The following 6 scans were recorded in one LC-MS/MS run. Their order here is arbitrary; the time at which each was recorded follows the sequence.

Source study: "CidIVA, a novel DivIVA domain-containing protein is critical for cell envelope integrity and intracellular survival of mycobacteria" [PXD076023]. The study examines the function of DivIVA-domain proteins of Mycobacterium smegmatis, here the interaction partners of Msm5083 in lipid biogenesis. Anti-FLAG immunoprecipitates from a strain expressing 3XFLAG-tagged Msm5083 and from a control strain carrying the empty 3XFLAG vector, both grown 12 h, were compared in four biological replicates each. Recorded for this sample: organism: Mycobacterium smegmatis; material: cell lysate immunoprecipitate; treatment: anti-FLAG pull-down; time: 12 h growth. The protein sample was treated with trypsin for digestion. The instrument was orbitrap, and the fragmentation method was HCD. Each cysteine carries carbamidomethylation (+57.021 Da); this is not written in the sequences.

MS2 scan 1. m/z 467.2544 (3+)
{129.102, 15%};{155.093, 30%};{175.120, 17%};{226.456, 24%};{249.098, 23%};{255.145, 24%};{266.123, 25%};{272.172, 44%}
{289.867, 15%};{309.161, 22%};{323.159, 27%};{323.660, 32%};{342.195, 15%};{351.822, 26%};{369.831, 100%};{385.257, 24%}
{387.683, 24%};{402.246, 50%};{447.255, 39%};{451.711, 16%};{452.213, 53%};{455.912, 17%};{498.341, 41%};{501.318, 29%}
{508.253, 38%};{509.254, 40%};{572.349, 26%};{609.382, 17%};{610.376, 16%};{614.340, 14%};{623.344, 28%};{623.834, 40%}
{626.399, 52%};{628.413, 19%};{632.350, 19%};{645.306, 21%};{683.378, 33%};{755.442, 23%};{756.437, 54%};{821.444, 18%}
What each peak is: y(1) (175.120), y(2) (272.172), y(3) (385.257), y(4) (498.341), y(5) (626.399), y(6) (755.442), b(2) (266.123), b(4) (508.253), b(5) (645.306), b(5) 2+ (323.159), b(6) 2+ (387.683), b(7) 2+ (451.711), y(2)-NH3 (255.145), b(2)-NH3 (249.098)
Proposed sequence: HQLEHEQILPR
Est. probability: 99%
Recorded at 17.6 min

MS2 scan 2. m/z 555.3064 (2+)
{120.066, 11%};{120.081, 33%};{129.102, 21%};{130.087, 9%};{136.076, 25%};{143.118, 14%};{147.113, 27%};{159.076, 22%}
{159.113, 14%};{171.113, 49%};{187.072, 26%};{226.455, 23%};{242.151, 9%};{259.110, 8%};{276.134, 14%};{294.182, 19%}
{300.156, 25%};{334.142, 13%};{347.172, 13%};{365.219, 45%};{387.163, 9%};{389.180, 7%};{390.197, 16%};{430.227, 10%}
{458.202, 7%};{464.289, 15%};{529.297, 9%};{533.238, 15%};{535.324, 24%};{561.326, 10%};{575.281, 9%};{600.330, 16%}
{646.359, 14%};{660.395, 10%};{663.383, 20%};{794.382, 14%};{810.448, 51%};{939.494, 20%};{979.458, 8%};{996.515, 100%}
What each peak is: y(1) (147.113), y(2) (294.182), y(3) (365.219), y(4) (464.289), y(5) (535.324), y(6) (663.383), y(7) (810.448), y(8) (939.494), y(9) (996.515), b(2) (171.113), b(3) (300.156), b(5) (575.281), y(1)-H2O (129.102), y(1)-NH3 (130.087), y(6)-NH3 (646.359), a(2) (143.118), GE-CO internal (159.076), GE internal (187.072), AVA internal (242.151), FQ internal (276.134), GEF internal (334.142), FQA internal (347.172), F immonium (120.081)
Proposed sequence: IGEFQAVAFK
Est. probability: 90%
Recorded at 36.6 min

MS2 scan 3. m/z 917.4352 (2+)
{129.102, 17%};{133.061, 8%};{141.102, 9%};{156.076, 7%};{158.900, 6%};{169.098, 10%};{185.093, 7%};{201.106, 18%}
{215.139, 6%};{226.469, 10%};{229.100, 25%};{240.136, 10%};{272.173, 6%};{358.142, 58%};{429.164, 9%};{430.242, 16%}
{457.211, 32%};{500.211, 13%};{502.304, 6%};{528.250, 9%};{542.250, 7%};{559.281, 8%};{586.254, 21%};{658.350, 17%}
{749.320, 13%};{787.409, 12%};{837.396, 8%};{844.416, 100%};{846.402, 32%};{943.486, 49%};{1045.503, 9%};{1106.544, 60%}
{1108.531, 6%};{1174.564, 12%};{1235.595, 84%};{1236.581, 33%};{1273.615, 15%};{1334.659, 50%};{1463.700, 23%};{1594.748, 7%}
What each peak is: y(2) (272.173), y(4) (430.242), y(5) (559.281), y(6) (658.350), y(8) (844.416), y(9) (943.486), y(10) (1106.544), y(11) (1235.595), y(12) (1334.659), y(13) (1463.700), y(14) (1594.748), y(15) 2+ (846.402), b(3) (240.136), b(5) (500.211), y(5)-NH3 (542.250), y(15)-H2O 2+ (837.396), AP-CO internal (141.102), AP internal (169.098), PM-CO internal (201.106), PM internal (229.100), PME internal (358.142), PMEV internal (457.211), PMEVE internal (586.254), PMEVEY internal (749.320)
Proposed sequence: AAPMEVEYVGEVETGPR
Est. probability: 99%
Recorded at 37.4 min

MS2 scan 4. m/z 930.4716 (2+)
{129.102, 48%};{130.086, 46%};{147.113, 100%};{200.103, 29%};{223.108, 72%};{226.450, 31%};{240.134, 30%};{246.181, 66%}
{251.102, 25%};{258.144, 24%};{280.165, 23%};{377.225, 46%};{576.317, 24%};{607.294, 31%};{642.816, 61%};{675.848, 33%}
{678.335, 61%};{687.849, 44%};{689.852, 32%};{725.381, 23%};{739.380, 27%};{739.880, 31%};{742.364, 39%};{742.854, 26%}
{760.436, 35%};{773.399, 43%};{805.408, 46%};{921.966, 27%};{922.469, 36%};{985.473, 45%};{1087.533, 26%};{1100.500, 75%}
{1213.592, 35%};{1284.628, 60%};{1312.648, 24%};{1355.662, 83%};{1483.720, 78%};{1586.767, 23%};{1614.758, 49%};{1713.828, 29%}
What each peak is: y(1) (147.113), y(2) (246.181), y(3) (377.225), y(5) (576.317), y(7) (760.436), y(10) (1087.533), y(12) 2+ (687.849), b(3) (258.144), b(7) (773.399), b(9) (985.473), b(10) (1100.500), b(11) (1213.592), b(11) 2+ (607.294), b(12) (1284.628), b(12) 2+ (642.816), b(13) (1355.662), b(13) 2+ (678.335), b(14) (1483.720), b(14) 2+ (742.364), b(15) (1614.758), b(16) (1713.828), y(1)-H2O (129.102), y(1)-NH3 (130.086), b(3)-H2O (240.134), a(15) (1586.767), precursor-NH3 2+ (921.966), AQ internal (200.103), precursor-NH3 2+ M+1 (922.469)
Proposed sequence: GSLVEMRPDDLAAQMVK
Est. probability: 99%
Recorded at 42.5 min

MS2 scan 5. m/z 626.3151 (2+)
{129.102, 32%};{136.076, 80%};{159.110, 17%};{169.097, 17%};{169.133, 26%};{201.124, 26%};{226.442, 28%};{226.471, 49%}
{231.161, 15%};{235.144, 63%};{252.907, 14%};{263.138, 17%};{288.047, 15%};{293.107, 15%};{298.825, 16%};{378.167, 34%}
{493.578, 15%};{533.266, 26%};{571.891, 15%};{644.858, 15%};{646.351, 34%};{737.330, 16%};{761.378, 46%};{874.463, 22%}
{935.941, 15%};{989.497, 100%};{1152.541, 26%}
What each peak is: y(5) (533.266), y(6) (646.351), y(7) (761.378), y(8) (874.463), y(9) (989.497), y(10) (1152.541), b(2) (263.138), b(3) (378.167), a(2) (235.144), Y immonium (136.076)
Proposed sequence: VYDLDLATGER
Est. probability: 99%
Recorded at 33.0 min

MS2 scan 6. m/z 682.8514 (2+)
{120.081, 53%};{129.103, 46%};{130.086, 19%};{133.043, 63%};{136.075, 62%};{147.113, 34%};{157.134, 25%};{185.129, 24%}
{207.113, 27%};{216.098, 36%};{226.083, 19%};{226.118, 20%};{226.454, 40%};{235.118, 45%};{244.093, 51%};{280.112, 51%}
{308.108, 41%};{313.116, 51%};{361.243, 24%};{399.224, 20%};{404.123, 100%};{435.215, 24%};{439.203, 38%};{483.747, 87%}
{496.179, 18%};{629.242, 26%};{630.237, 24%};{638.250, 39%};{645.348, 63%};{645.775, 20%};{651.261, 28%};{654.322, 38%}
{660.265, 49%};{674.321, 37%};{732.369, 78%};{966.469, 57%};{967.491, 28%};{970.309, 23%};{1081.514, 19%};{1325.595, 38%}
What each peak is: y(5) (645.348), y(6) (732.369), y(7) 2+ (435.215), y(8) (966.469), y(8) 2+ (483.747), y(9) (1081.514), b(2) (185.129), b(4) (399.224), a(2) (157.134), F immonium (120.081)
Proposed sequence: LAVDPHSPPEFR
Est. probability: 99%
Recorded at 28.4 min